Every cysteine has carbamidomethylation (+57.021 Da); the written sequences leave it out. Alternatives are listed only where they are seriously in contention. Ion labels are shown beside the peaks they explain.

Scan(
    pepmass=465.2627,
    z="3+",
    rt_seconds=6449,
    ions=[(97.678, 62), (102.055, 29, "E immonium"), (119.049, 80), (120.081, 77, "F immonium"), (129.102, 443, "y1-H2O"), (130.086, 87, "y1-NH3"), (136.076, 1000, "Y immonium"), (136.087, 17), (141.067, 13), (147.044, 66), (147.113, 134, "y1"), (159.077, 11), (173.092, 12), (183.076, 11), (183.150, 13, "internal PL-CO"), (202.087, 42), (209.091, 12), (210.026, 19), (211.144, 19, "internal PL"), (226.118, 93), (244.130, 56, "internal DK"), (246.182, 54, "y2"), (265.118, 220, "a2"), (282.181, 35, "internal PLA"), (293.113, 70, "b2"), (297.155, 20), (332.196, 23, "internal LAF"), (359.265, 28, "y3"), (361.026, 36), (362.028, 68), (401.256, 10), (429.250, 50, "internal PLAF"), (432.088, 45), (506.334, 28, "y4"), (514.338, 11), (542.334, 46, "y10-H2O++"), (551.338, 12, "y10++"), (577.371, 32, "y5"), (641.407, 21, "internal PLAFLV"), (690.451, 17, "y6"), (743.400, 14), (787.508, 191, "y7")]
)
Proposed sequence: YEADKPLAFLVK (99%)
Molecular formula: C67H104N14O18 | Theoretical neutral mass: 1392.7653 Da | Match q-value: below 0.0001 | Order taken from the database: Y1-E2, A3-K5

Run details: Species listed for the study: Leishmania tarentolae and Trypanosoma cruzi cruzi. The peptides come from proteins digested with trypsin. MS instrument: Q Exactive | fragmentation: HCD.